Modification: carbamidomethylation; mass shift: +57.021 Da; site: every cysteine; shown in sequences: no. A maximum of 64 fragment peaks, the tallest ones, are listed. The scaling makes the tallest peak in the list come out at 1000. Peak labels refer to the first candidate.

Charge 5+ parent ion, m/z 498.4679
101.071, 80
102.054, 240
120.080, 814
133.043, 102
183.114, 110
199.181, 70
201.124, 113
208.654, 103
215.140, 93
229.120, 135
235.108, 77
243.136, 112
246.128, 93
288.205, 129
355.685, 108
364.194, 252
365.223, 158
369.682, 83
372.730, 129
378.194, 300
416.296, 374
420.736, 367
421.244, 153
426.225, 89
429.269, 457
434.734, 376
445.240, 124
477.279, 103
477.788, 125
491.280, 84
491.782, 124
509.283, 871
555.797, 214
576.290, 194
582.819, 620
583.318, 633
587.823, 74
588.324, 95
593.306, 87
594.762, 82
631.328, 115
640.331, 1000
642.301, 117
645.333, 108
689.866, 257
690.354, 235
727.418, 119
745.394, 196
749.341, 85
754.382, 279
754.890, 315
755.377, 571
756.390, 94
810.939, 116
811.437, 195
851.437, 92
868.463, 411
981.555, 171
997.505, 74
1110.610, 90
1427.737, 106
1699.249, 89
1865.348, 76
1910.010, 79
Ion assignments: y3 416.296; y3^2 208.654; y6^2 372.730; y7^2 429.269; y8^2 509.283; y9^2 582.819; y10^2 640.331; y11^2 689.866; y12^2 754.382; y13^2 810.939; b2 229.120; b6 755.377; b6^2 378.194; b7 868.463; b7^2 434.734; b8 981.555; b8^2 491.280; b9 1110.610; b9^2 555.797; y6-NH3 727.418; y10-H2O^2 631.328; y12-H2O^2 745.394; b6-NH3^2 369.682; b7-NH3 851.437; b7-NH3^2 426.225; a2 201.124; internal LE-CO 215.140; internal LE 243.136; Imm-Q 101.071; Imm-E 102.054; Imm-F 120.080; Imm-C(cam) 133.043; y9^2+i 583.318; y12^2+i 754.890; y13^2+i 811.437
Candidate peptides:
1) LDQRNQLLEVDFCIGRDIRK | very strong
Modified residues: only the fixed ones
Precursor error: +0.6 ppm
Explained intensity: 73%
Cleavages seen: 11 of 19
Source protein: COP9 signalosome complex subunit 7b (COPS7B, Q9H9Q2)
Organism: Homo sapiens
Order taken from the database: L1-D2, Q3-Q6, G15-D17, I18-K20

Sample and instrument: The sample comes from Homo sapiens. Digest: trypsin. How were the ions fragmented? By HCD.